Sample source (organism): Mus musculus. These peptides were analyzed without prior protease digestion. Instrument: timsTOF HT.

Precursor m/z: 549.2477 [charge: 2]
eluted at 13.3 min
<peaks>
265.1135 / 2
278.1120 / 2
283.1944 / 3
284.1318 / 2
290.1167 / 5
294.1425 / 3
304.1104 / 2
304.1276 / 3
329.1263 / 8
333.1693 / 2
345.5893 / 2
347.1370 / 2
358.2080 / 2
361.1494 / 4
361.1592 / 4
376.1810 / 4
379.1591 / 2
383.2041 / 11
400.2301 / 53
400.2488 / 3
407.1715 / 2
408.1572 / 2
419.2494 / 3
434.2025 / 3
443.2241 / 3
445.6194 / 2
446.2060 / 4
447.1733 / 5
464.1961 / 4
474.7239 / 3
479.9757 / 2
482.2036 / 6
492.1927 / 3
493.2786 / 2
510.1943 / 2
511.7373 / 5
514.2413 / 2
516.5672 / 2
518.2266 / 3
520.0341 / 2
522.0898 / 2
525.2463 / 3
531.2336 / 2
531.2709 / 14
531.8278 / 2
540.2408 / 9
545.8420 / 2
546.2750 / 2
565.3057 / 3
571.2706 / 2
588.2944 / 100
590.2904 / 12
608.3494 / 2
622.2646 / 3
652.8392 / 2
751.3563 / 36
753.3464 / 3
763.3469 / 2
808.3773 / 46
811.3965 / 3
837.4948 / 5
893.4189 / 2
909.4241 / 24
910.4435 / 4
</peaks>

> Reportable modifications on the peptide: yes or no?
No, there is none to report.

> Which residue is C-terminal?
Glutamine (Q).

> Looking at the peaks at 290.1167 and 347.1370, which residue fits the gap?
The residue matching the gap of 57.0203 is glycine (G), residue mass 57.0215.

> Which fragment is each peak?
mz,ion
588.2944,y5
400.2301,y3
808.3773,y7
751.3563,y6
909.4241,y8
531.2709,y4
383.2041,y3-NH3
540.2408,prec-H2O 2+
329.1263,b4-H2O
290.1167,b3
446.2060,y8-H2O 2+
376.1810,y6 2+
492.1927,b5-H2O
347.1370,b4
278.1120,int(GYG)
514.2413,y4-NH3
379.1591,int(TGYG)
571.2706,y5-NH3

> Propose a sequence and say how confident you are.
GMTGYGMPRQ - almost certain

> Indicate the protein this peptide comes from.
Transgelin-2 (Tagln2, Q9WVA4), residues 188 to 197 (not unique: other genes encoding it, 1).

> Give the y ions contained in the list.
y3, y4, y5, y6, y7 and y8.